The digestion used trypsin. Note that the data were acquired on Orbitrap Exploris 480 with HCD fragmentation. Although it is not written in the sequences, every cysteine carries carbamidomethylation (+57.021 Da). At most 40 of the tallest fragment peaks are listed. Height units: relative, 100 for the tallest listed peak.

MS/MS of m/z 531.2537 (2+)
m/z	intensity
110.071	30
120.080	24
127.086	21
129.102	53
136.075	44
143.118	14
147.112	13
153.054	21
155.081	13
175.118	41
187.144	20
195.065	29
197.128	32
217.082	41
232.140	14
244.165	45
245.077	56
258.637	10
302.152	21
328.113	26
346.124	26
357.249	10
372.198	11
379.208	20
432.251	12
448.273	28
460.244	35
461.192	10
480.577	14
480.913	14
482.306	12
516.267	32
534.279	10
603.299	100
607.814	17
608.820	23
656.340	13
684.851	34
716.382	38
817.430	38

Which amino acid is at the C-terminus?
R, that is, arginine.

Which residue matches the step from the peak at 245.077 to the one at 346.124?
Gap: 101.047 | Match: threonine (T) | Residue mass: 101.048

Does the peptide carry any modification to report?
No modification to report.

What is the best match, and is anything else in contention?
DETISHFGR
Certainty: very high

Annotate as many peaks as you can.
110.07 imm H, 120.08 imm F, 175.12 y1, 217.08 a2, 232.14 y2, 245.08 b2, 258.64 y4²⁺, 302.15 y5²⁺, 328.11 b3-H2O, 346.12 b3, 379.21 y3, 516.27 y4, 603.30 y5, 716.38 y6, 817.43 y7

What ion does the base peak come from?
m/z 603.299 is y5: the last 5 residues (SHFGR), charge 1+.

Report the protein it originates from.
Short-chain dehydrogenase reductase (A4US35, Brassica napus), residues 117 to 125 (shared; other genes: 6).

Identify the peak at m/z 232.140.
mz=232.140; ion=y2; description=the last 2 residues (GR), charge 1+

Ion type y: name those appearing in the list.
y1, y2, y3, y4, y5, y6 and y7.